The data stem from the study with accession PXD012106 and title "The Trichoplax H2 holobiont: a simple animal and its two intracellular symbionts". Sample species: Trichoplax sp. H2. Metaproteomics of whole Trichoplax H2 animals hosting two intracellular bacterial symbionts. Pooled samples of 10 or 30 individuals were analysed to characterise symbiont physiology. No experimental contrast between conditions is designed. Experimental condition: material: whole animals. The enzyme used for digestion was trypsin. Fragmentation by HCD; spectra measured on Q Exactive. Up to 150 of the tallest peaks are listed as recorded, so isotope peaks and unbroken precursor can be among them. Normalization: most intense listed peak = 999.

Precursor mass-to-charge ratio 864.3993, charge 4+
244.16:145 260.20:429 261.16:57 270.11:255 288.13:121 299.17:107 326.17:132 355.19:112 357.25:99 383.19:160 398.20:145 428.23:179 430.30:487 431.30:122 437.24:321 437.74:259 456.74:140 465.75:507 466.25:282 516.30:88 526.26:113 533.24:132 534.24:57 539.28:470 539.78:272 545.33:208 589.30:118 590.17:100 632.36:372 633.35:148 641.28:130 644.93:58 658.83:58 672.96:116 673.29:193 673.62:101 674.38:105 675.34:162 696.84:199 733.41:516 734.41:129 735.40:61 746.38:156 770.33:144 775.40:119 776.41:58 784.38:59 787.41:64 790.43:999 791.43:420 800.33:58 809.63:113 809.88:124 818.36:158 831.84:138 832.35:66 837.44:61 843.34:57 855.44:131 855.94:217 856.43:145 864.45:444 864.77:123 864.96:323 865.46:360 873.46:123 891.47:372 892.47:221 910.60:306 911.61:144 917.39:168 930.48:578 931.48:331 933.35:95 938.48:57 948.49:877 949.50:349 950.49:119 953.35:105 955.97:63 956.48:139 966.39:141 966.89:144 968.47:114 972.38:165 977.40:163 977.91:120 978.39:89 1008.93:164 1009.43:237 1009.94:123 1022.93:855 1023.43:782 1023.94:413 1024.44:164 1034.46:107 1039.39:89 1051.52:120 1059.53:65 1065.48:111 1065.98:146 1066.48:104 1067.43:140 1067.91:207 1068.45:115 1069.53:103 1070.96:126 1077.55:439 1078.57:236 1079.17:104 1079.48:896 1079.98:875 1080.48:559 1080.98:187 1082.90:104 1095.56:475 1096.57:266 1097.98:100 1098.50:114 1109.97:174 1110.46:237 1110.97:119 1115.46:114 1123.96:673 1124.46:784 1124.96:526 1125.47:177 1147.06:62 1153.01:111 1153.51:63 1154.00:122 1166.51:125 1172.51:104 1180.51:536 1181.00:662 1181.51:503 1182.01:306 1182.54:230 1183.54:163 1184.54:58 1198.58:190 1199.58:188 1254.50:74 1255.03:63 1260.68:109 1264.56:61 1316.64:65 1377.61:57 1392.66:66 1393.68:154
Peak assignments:
| m/z | ion |
|---|---|
| 260.20 | y(2) +IK |
| 430.30 | y(4) +GI |
| 545.33 | y(5) +D |
| 632.36 | y(6) +S |
| 733.41 | y(7) +T |
| 790.43 | y(8) +G |
| 891.47 | y(9) +T |
| 948.49 | y(10) +G |
| 1095.56 | y(11) +F |
| 843.34 | b(8) |
| 972.38 | b(9) +E |
| 1123.96 | b(20)²⁺ |
| 1180.51 | b(21)²⁺ +I |
| 873.46 | y(9)-H2O |
| 437.24 | y(9)-H2O²⁺ |
| 930.48 | y(10)-H2O |
| 465.75 | y(10)-H2O²⁺ |
| 1077.55 | y(11)-H2O |
| 539.28 | y(11)-H2O²⁺ |
| 787.41 | y(16)-NH3²⁺ |
| 855.44 | y(17)-H2O²⁺ |
| 855.94 | y(17)-NH3²⁺ |
| 261.16 | int(IF) |
| 270.11 | int(DPG) |
| 383.19 | int(PDGL) |
| 398.20 | int(PGDK) |
| 526.26 | int(PGDKQ) |
| 641.28 | int(PGDKQD) |
| 431.30 | y(4) M+1 |
| 437.74 | y(9)-H2O²⁺ M+1 |
| 466.25 | y(10)-H2O²⁺ M+1 |
| 539.78 | y(11)-H2O²⁺ M+1 |
| 734.41 | y(7) M+1 |
| 791.43 | y(8) M+1 |
| 856.43 | y(17)-NH3²⁺ M+1 |
| 892.47 | y(9) M+1 |
| 931.48 | y(10)-H2O M+1 |
| 949.50 | y(10) M+1 |
| 1096.57 | y(11) M+1 |
| 1124.46 | b(20)²⁺ M+1 |
| 1124.96 | b(20)²⁺ M+2 |
| 1125.47 | b(20)²⁺ M+3 |
| 1181.00 | b(21)²⁺ M+1 |
| 1181.51 | b(21)²⁺ M+2 |
| 1182.01 | b(21)²⁺ M+3 |
Sequences that fit:
- SDPGDKQDEFTC(+57.02)AEFHPDGLIFGTGTSDGIIK, very likely
Chemical formula: C150H224N38O54S
Monoisotopic mass: 3453.5671 Da
Matched intensity: 48%
From protein: Pre-mRNA-processing factor 19 (TRIADDRAFT_64168, B3S516)
Location: 340-371